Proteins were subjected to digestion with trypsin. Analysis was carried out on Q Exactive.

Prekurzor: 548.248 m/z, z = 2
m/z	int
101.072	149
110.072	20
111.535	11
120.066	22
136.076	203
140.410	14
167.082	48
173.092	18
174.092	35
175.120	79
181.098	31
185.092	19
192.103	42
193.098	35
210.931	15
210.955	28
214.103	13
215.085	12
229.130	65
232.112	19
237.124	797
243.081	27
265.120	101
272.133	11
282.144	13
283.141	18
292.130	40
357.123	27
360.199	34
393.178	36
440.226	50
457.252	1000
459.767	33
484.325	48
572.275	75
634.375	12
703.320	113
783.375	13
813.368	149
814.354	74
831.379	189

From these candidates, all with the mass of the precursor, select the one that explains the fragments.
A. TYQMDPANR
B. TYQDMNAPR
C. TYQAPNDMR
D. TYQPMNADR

Answer: A
Tally of matched b and y ions: 9 for A, 7 for B, 5 for C and 5 for D.

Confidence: 99%
Ion assignments: 457.252 y4, 237.124 a2, 136.076 Imm-Y, 831.379 y7, 813.368 y7-H2O, 101.072 Imm-Q, 703.320 y6, 265.120 b2, 175.120 y1, 572.275 y5, 814.354 y7-NH3, 229.130 y4^2, 440.226 y4-NH3, 292.130 int. YQ, 393.178 b3, 360.199 y3, 283.141 int. PAN, 272.133 y2-NH3